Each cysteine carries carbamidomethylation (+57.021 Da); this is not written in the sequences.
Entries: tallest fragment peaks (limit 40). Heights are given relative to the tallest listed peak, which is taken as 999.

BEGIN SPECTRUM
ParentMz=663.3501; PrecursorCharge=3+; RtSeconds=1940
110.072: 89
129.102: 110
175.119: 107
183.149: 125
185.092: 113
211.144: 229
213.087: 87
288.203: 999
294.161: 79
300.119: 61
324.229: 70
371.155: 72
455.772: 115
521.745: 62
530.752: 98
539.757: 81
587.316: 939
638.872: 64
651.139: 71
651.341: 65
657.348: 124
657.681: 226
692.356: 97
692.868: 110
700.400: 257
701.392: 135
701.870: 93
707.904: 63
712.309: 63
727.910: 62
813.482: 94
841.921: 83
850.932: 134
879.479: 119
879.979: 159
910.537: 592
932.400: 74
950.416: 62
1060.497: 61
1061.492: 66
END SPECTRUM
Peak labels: 288.203 -> y2; 587.316 -> y5; 910.537 -> y8; 700.400 -> y6; 211.144 -> internal PL; 657.681 -> precursor-NH3^3+; 879.979 -> y15^2+ M+1; 850.932 -> b15^2+; 183.149 -> internal PL-CO; 657.348 -> precursor-H2O^3+; 879.479 -> y15^2+; 455.772 -> y8^2+; 185.092 -> internal PS; 175.119 -> y1; 530.752 -> b9-H2O^2+; 692.356 -> b12-H2O^2+; 813.482 -> y7; 110.072 -> Imm-H; 213.087 -> b2-H2O; 841.921 -> b15-H2O^2+; 539.757 -> b9^2+; 294.161 -> y5^2+; 932.400 -> b8-H2O; 371.155 -> b4-H2O; 324.229 -> internal PLL; 1061.492 -> b9-NH3; 638.872 -> y11^2+; 712.309 -> b6; 950.416 -> b8; 1060.497 -> b9-H2O; 300.119 -> internal PSD
Best hit: [Acetyl]-STGTWHHTKPLLPSDLR
Confidence: secure, 99%
Runners-up: none close
Monoisotopic mass: 1987.0276 Da
Mass error: +0.5 ppm
Share of listed intensity explained: 88%
Protein match: Gigaxonin (GAN, Q9H2C0)
Species: Homo sapiens
Observed mass: 1987.028 Da
Order not shown by the fragments: S1-T2, G3-H6, H7-T8, P13-D15

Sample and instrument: Species of origin: Homo sapiens. The protein sample was treated with trypsin for digestion. MS/MS fragmentation: HCD.